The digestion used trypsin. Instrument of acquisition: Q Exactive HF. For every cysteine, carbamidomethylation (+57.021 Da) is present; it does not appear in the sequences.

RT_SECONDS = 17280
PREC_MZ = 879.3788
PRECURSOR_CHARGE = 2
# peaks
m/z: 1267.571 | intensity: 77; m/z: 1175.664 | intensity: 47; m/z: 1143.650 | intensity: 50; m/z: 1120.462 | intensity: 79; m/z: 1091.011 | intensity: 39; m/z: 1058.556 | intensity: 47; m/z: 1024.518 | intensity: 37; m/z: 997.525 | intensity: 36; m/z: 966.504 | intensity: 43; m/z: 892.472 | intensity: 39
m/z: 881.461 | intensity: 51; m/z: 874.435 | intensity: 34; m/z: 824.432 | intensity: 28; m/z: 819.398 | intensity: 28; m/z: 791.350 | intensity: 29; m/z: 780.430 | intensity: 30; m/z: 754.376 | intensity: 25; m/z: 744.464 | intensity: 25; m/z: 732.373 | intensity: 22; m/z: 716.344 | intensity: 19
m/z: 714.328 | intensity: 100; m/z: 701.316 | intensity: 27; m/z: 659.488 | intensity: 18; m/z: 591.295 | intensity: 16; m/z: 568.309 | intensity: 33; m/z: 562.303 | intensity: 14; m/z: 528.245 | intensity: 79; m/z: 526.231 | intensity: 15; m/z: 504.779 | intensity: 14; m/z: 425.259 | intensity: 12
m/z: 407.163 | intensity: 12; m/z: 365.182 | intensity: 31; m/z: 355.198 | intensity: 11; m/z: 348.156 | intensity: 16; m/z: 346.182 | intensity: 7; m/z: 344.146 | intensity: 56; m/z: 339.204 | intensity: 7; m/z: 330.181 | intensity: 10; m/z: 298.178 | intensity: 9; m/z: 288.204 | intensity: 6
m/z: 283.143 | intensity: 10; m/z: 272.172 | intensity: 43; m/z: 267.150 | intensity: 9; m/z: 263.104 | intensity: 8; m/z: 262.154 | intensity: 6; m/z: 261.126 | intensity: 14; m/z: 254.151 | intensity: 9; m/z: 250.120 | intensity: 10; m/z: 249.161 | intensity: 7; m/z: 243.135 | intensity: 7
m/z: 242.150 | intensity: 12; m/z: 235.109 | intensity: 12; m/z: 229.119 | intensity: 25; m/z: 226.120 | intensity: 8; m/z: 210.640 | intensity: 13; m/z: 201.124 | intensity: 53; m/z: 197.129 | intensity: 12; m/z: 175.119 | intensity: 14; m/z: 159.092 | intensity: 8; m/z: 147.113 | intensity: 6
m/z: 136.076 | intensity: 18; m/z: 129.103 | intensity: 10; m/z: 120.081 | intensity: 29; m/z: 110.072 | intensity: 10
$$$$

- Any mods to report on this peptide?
  Yes, it is modified: dioxidation on W11.

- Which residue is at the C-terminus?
  It is lysine (K).

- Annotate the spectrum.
  714.328 → y4
528.245 → y3
344.146 → b3
201.124 → a2
365.182 → y2
120.081 → immonium F
229.119 → b2
136.076 → immonium Y
348.156 → y2-NH3
129.103 → y1-H2O
159.092 → immonium W
147.113 → y1

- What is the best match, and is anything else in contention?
  1) DLDFFENYWYW[+31.9898]K 90%

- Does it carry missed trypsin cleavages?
  No, none.

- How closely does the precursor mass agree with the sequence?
  theoretical_mz=879.3777; error=+1.2 ppm.

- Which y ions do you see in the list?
  y1, y2, y3 and y4.